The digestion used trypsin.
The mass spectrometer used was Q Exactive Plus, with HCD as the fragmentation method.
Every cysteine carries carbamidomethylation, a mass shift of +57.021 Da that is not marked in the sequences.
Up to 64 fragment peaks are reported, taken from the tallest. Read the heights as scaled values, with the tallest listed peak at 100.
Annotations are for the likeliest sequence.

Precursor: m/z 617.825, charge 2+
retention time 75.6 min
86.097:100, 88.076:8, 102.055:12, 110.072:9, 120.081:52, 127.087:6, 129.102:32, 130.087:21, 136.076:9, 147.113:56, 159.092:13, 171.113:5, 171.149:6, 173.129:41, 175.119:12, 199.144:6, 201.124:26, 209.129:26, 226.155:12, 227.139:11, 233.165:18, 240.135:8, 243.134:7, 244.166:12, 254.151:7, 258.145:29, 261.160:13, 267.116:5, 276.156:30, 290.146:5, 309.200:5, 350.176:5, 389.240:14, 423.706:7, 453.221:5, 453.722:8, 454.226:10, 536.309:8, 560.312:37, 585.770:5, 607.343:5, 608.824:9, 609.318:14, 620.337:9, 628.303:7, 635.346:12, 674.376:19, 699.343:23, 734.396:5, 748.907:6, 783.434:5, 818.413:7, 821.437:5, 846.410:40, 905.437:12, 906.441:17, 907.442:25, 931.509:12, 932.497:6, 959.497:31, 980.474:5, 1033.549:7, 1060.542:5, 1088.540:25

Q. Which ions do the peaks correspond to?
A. 147.113 -> y1 +K; 276.156 -> y2 +E; 389.240 -> y3 +L; 536.309 -> y4 +F; 607.343 -> y5 +A; 560.312 -> y10 2+; 628.303 -> b6; 699.343 -> b7 +A; 350.176 -> b7 2+; 846.410 -> b8 +F; 423.706 -> b8 2+; 959.497 -> b9 +L; 1088.540 -> b10 +E; 129.102 -> y1-H2O; 130.087 -> y1-NH3; 258.145 -> y2-H2O; 818.413 -> a8; 1060.542 -> a10; 608.824 -> prec-H2O 2+; 609.318 -> prec-NH3 2+; 233.165 -> internal FL-CO; 243.134 -> internal LE; 261.160 -> internal FL; 86.097 -> Imm-L/I; 102.055 -> Imm-E; 120.081 -> Imm-F

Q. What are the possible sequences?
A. DRDGALAFLEK (0.99)

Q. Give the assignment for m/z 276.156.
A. m/z 276.156 is due to y2, that is, the last 2 residues (EK), charge 1+.